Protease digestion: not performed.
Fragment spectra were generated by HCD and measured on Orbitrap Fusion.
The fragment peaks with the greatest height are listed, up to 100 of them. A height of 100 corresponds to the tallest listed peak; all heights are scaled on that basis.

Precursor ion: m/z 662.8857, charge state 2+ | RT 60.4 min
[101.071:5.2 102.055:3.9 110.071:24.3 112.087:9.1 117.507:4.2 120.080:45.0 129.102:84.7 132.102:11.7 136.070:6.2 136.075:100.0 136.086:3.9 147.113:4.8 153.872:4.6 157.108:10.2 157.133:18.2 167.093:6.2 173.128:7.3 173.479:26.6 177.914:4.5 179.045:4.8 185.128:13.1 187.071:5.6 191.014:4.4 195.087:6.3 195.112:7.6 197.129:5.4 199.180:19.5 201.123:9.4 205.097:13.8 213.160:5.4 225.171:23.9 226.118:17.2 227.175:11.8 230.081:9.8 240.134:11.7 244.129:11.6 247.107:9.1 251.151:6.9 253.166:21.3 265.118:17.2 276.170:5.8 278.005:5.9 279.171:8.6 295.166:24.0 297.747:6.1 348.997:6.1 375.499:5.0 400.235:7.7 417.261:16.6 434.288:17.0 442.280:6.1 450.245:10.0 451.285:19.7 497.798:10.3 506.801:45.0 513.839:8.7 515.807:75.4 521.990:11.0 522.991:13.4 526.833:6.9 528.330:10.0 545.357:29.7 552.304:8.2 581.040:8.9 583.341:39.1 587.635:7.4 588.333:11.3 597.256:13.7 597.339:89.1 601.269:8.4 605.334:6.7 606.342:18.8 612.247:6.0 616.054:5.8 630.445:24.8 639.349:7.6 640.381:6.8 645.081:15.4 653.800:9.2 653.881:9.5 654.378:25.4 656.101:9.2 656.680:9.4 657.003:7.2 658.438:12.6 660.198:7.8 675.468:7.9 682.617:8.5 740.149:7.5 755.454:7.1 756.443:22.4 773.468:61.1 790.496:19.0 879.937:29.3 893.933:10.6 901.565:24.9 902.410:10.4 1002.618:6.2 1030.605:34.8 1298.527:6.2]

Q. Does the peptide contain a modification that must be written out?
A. Nope.

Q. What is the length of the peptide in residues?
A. A total of 10 residues.

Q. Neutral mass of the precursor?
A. A neutral mass of 1323.757 Da follows from (m/z − 1.00728) × 2.

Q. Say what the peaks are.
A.
Imm-Y	136.075
b9(2+)	597.339
b8(2+)	515.807
b6	773.468
Imm-F	120.080
b8-H2O(2+)	506.801
b8	1030.605
b4	545.357
parent-NH3(2+)	654.378
b7	901.565
a5	630.445
y2	295.166
b6-NH3	756.443
b2-NH3	253.166
b7(2+)	451.285
b3	417.261
b5	658.438
y1	132.102
DK internal	244.129
b9-H2O(2+)	588.333
b4-NH3	528.330
parent-H2O(2+)	653.881
Imm-R-NH3	112.087
y4	552.304
b3-NH3	400.235
b6-H2O	755.454
a8	1002.618
b7-H2O(2+)	442.280
FK internal	276.170
Imm-E	102.055

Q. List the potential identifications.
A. RLFKIDKEYL (0.99)